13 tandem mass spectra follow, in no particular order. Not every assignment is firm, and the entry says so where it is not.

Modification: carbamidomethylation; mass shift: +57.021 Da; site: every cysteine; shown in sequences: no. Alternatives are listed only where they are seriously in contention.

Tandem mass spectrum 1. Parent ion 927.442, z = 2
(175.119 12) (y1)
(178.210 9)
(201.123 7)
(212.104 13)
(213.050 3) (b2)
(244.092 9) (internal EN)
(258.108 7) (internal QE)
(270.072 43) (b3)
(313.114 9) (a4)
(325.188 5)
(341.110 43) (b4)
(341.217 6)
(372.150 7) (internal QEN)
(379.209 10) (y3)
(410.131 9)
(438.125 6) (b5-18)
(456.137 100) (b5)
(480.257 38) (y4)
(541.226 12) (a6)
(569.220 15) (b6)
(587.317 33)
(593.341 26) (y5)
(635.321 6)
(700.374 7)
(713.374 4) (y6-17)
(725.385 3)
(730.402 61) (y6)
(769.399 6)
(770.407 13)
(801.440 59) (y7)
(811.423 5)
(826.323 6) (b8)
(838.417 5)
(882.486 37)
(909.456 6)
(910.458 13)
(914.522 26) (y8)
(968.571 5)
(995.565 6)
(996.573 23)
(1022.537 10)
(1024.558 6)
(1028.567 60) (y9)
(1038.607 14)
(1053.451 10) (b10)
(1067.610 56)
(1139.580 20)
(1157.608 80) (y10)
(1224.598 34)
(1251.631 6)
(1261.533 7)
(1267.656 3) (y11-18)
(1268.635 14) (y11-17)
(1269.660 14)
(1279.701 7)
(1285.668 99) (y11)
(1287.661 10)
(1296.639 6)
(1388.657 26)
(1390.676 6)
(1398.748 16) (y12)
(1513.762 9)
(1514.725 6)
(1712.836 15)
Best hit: D(-18.01)DGADIQENLAHITGFR
Chance of being right: 0.45
Not ruled out: DD(-18.01)GADIQENLAHITGFR, probability 0.45
Precursor neutral mass: 1852.869 Da

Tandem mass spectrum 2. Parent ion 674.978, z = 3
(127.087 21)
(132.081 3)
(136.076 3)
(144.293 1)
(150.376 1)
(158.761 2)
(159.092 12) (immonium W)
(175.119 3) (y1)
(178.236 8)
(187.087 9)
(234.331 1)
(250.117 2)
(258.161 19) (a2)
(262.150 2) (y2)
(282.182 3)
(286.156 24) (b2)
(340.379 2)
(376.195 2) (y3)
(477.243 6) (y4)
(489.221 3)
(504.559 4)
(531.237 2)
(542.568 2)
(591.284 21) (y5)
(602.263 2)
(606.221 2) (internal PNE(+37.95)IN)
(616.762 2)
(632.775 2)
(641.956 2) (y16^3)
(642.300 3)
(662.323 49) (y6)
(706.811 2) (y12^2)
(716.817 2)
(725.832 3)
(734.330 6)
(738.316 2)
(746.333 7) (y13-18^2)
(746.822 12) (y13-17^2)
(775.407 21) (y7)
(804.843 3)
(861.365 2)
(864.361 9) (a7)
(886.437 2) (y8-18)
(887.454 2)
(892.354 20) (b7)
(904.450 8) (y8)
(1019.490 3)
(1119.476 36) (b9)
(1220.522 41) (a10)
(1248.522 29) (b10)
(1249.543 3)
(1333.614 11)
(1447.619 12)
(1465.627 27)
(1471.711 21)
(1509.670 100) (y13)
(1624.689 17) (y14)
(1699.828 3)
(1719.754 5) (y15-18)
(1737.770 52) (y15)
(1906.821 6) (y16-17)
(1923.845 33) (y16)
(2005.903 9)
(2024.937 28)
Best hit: VWLDPNEINEIANTNSR with a calcium ion in place of two protons (+37.947 Da); the site is not settled
Chance of being right: 0.90
Not ruled out: nothing close
Precursor neutral mass: 2021.912 Da

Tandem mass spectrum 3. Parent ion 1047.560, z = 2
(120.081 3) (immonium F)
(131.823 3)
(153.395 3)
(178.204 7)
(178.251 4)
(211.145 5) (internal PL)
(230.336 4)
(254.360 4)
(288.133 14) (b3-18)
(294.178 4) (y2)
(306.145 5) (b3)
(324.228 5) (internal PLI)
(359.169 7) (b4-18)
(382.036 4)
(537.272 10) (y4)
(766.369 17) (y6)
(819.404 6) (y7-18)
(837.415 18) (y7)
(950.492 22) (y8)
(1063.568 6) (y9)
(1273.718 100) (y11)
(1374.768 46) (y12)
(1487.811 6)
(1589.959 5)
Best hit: GFTAETLTPLILATQN(+0.98)QFK
Chance of being right: 0.80
Not ruled out: GFTAETLTPLILATQNQ(+0.98)FK, probability 0.15
Precursor neutral mass: 2093.105 Da

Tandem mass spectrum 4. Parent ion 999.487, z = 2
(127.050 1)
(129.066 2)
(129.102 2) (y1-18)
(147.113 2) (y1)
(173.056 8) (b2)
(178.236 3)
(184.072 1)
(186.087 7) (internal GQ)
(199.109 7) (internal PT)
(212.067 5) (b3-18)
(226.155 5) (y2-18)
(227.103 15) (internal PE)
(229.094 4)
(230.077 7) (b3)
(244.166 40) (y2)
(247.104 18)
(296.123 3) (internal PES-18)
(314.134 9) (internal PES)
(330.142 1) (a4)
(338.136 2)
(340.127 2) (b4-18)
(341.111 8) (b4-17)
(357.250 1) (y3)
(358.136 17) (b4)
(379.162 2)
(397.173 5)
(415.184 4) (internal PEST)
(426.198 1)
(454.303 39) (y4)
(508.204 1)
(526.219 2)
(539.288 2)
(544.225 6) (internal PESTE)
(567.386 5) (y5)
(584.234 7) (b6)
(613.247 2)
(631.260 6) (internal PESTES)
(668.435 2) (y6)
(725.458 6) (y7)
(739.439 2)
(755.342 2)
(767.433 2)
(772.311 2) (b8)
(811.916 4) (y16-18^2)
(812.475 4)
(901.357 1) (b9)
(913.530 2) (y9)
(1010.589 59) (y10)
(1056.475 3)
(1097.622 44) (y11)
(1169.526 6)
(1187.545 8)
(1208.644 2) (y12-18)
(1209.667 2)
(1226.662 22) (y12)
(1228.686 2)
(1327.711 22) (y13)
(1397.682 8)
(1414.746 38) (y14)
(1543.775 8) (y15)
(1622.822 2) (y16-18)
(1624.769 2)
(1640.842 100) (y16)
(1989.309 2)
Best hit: N(+0.98)GGQPESTESPTSGTLPLPK
Chance of being right: 0.95
Not ruled out: nothing close
Precursor neutral mass: 1996.959 Da

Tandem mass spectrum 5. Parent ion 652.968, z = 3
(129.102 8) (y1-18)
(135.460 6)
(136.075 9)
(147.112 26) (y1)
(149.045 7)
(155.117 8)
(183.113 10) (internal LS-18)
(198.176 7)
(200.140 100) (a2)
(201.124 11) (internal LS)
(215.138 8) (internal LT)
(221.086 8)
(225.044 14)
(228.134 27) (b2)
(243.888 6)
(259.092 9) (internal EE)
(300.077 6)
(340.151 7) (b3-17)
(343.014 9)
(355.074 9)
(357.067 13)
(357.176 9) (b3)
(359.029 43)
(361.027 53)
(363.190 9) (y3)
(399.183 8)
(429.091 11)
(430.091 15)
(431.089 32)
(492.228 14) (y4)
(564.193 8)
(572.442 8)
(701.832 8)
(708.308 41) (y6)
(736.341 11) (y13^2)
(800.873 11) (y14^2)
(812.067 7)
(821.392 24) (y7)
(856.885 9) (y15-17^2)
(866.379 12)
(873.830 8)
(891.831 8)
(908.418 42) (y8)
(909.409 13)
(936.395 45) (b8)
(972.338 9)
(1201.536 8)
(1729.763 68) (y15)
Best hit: NLEEAVEELSLTDESEK, carrying a sodium ion in place of a proton (+21.982 Da) at an undetermined site
Chance of being right: 0.90
Not ruled out: nothing close
Precursor neutral mass: 1955.882 Da

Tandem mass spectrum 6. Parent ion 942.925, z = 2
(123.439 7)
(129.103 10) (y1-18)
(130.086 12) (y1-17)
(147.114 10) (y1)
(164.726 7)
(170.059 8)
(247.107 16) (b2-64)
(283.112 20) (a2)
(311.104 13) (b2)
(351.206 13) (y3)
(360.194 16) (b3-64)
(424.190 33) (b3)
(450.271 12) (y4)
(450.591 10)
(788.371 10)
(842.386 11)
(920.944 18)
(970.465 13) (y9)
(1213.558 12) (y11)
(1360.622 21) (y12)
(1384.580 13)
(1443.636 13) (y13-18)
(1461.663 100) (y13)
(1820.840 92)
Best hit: M(+15.99)YITFQDEPTGNVGFK plus a sodium ion in place of a proton (+21.982 Da), site not determined
Chance of being right: 0.90
Not ruled out: nothing close
Precursor neutral mass: 1883.835 Da

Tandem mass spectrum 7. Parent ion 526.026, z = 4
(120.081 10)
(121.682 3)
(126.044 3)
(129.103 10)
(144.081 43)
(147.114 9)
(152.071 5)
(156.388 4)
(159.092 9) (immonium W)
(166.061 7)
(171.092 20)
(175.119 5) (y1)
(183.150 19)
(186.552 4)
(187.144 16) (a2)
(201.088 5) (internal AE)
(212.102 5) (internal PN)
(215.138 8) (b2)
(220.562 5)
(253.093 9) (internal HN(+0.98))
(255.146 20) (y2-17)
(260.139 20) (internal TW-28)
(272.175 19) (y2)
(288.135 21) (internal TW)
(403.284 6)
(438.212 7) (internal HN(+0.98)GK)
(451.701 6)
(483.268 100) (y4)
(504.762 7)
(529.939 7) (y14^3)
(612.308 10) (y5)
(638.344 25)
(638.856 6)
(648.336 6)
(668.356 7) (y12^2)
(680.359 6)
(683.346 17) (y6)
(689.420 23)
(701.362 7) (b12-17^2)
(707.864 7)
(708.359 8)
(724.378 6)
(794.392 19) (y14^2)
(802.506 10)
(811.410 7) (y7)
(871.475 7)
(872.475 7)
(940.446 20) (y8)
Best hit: ITWIHN(+0.98)GKPIEQAEPNPR
Chance of being right: 0.90
Not ruled out: nothing close
Precursor neutral mass: 2100.075 Da

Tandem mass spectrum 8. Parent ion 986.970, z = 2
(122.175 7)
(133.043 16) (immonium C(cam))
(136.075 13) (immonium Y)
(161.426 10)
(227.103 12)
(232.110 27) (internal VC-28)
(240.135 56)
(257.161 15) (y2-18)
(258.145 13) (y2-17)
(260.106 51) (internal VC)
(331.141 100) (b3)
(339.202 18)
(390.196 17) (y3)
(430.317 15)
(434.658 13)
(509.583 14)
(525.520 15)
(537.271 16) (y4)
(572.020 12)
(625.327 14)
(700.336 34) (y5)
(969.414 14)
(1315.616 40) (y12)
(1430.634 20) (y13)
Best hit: AVCVLN(+0.98)GDVSGTVYFDQK
Chance of being right: 0.90
Not ruled out: nothing close
Precursor neutral mass: 1971.925 Da

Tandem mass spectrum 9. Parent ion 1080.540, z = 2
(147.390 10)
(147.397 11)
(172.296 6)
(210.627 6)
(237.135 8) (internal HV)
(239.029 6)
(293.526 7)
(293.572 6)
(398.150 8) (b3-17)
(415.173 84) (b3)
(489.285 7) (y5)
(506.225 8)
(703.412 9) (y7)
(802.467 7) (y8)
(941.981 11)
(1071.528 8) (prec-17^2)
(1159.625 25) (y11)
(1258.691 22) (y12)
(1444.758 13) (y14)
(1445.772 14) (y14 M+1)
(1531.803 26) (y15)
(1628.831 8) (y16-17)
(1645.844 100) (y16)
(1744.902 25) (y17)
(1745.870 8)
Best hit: YNHVNSGEVLEDVTLSVAGR selected as M+1
Chance of being right: 0.90
Not ruled out: nothing close
Precursor neutral mass: 2159.065 Da (M+1 peak)

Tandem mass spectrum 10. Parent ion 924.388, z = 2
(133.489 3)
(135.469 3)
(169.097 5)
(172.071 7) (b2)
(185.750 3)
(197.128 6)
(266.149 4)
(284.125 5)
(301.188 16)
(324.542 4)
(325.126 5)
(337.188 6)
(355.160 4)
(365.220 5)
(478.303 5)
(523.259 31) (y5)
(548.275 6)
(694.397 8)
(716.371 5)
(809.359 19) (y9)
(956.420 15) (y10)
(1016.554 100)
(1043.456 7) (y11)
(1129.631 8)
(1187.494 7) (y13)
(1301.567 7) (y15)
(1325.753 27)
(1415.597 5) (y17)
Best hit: GNFGGGGGGGSSFGGGN(+0.98)FSGGR
Chance of being right: 0.90
Not ruled out: nothing close
Precursor neutral mass: 1846.761 Da

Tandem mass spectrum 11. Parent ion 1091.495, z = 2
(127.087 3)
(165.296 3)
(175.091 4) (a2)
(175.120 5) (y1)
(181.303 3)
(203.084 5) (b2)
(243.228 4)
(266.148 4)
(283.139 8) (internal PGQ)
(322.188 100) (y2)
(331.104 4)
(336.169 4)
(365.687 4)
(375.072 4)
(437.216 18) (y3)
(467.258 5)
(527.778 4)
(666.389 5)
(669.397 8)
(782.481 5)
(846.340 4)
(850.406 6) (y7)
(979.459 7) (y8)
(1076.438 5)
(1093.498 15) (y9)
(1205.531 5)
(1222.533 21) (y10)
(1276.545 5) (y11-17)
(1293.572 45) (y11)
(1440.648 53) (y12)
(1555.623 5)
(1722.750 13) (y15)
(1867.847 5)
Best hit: AMLSGPGQFAENEANEVN(+0.98)FR
Chance of being right: 0.99
Not ruled out: nothing close
Precursor neutral mass: 2180.975 Da

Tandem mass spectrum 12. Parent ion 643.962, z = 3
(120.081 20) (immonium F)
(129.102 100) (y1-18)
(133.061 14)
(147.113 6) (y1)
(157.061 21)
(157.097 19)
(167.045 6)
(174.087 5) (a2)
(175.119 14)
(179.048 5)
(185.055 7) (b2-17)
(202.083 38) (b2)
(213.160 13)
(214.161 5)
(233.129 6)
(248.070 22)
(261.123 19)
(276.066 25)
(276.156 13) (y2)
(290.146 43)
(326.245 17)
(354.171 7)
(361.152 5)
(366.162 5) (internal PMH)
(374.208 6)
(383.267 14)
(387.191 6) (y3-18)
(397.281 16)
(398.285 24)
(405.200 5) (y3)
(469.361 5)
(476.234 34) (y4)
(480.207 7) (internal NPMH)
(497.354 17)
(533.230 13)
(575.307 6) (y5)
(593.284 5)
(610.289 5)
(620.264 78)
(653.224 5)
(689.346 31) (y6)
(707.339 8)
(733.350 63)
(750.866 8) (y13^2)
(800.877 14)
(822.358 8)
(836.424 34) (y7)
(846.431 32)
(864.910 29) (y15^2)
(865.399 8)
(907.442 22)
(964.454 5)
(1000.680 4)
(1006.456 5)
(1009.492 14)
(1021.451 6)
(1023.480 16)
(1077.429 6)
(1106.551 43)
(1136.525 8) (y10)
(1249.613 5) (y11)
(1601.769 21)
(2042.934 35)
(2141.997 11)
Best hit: SNPMHNLN(+0.98)NAFNVAEEK
Chance of being right: 0.65
Not ruled out: SNPMHNLNN(+0.98)AFNVAEEK, probability 0.35
Precursor neutral mass: 1928.864 Da

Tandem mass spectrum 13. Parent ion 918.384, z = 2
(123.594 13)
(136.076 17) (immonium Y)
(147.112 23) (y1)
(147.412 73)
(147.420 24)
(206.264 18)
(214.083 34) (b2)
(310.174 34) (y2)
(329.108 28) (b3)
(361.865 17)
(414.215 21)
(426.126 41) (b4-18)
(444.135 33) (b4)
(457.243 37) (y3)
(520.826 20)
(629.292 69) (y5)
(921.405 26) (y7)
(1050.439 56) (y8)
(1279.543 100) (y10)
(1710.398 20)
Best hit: (+27.99)-NADDITQEEYGDFYK
Chance of being right: 0.80
Not ruled out: something else, probability 0.20
Precursor neutral mass: 1834.753 Da

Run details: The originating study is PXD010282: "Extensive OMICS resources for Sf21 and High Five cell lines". The study covers Spodoptera frugiperda and Trichoplusia ni. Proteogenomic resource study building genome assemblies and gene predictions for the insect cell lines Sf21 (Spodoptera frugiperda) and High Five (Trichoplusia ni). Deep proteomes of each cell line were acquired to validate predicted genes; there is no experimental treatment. The proteins were cleaved with trypsin. Note that fragments of known charge are reported as if singly charged.